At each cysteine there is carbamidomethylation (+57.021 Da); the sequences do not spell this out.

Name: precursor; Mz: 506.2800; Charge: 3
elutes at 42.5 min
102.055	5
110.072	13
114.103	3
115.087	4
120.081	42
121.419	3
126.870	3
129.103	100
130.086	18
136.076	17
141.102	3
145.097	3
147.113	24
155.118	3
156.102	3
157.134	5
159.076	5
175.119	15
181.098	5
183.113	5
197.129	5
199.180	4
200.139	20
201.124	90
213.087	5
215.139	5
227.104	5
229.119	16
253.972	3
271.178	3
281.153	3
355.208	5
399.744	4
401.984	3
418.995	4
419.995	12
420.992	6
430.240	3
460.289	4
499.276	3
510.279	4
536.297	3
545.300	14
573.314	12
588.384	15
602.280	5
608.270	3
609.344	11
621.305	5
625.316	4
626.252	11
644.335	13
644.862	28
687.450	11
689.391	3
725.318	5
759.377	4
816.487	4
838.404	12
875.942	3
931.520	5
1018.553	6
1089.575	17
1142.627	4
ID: DIAKASDEVTRLAK
How sure: very likely, 90%
Mods: none
Formula: C64H113N19O23
Intensity explained: 58%
Bond coverage: 9 of 13
From protein: Vinculin (VCL, P18206)
Protein positions: 1021-1034
Species: Homo sapiens
Precursor neutral mass: 1515.818 Da
Order not shown by the fragments: D1-I2, T10-A13
Labelled peaks:
102.055	5 <E immonium>
110.072	13 <?>
114.103	3 <?>
115.087	4 <?>
120.081	42 <?>
121.419	3 <?>
126.870	3 <?>
129.103	100 <y1-H2O>
130.086	18 <y1-NH3>
136.076	17 <?>
141.102	3 <?>
145.097	3 <?>
147.113	24 <y1>
155.118	3 <?>
156.102	3 <?>
157.134	5 <?>
159.076	5 <?>
175.119	15 <?>
181.098	5 <?>
183.113	5 <?>
197.129	5 <?>
199.180	4 <?>
200.139	20 <y2-H2O>
201.124	90 <a2>
213.087	5 <?>
215.139	5 <?>
227.104	5 <?>
229.119	16 <b2>
253.972	3 <?>
271.178	3 <internal-AKA>
281.153	3 <?>
355.208	5 <?>
399.744	4 <y7-H2O++>
401.984	3 <?>
418.995	4 <?>
419.995	12 <?>
420.992	6 <?>
430.240	3 <?>
460.289	4 <?>
499.276	3 <?>
510.279	4 <?>
536.297	3 <y10-H2O++>
545.300	14 <y10++>
573.314	12 <?>
588.384	15 <y5>
602.280	5 <?>
608.270	3 <?>
609.344	11 <y11++>
621.305	5 <?>
625.316	4 <?>
626.252	11 <?>
644.335	13 <?>
644.862	28 <y12++>
687.450	11 <y6>
689.391	3 <?>
725.318	5 <?>
759.377	4 <?>
816.487	4 <y7>
838.404	12 <?>
875.942	3 <?>
931.520	5 <y8>
1018.553	6 <y9>
1089.575	17 <y10>
1142.627	4 <?>

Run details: Sample organism: Homo sapiens. Conditions of this sample: material: peripheral blood mononuclear cells; treatment: inflammatory stimulation plus dexamethasone; extract: cytoplasmic proteins. Peptides were produced with trypsin as the protease. MS/MS fragmentation: HCD.